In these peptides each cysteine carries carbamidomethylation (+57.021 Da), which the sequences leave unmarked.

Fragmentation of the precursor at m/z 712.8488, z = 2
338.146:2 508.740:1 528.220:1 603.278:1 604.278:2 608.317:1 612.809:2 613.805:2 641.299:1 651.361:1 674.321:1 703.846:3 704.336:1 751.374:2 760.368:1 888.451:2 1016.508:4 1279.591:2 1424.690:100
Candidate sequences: {"AEHAQK(hib)AGHFDK": "90%"}
PTMs: hydroxyisobutyrylation on K6
Theoretical neutral mass: 1423.6844 Da
Precursor error: -1.0 ppm
Share of listed intensity explained: 91%
Stretches of unproven order: A1-E2, A4-Q5, G8-H9, F10-K12
Peak assignments: 338.146 [b3], 508.740 [b9 2+], 603.278 [y5], 612.809 [y10 2+], 674.321 [y6], 703.846 [precursor-H2O 2+], 704.336 [precursor-NH3 2+], 751.374 [b6], 888.451 [y7], 1016.508 [b9], 1424.690 [precursor]

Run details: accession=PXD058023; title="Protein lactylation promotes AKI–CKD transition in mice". The biological source of the sample is Mus musculus. Sample details: material: kidney. The enzyme used for digestion was trypsin. Instrument for these spectra: timsTOF Pro. Charge deconvolution was applied to those fragments whose charge was readable.